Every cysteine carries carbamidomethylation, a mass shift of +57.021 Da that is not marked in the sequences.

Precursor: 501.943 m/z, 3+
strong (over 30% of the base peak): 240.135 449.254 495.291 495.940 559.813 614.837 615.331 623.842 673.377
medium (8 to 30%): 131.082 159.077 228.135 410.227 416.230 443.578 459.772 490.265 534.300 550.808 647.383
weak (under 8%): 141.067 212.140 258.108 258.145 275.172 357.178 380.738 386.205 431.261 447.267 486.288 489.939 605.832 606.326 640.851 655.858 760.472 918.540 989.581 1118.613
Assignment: GTVQEAGTLLSSKNV [strong]
Mods: none; Molecular formula: C63H110N18O24; Bonds covered: 10 of 14; Observed mass: 1502.807 Da
Fragment ions:
447.27	y(4)
534.30	y(5)
647.38	y(6)
760.47	y(7)
380.74	y(7)^2+
431.26	y(8)^2+
918.54	y(9)
459.77	y(9)^2+
989.58	y(10)
495.29	y(10)^2+
1118.61	y(11)
559.81	y(11)^2+
623.84	y(12)^2+
416.23	y(12)^3+
673.38	y(13)^2+
449.25	y(13)^3+
159.08	b(2)
258.15	b(3)
386.21	b(4)
486.29	y(10)-H2O^2+
550.81	y(11)-H2O^2+
614.84	y(12)-H2O^2+
615.33	y(12)-NH3^2+
141.07	b(2)-H2O
240.14	b(3)-H2O
131.08	a(2)
495.94	precursor-H2O^3+

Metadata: The analysed material came from Homo sapiens. The method of fragmentation was HCD.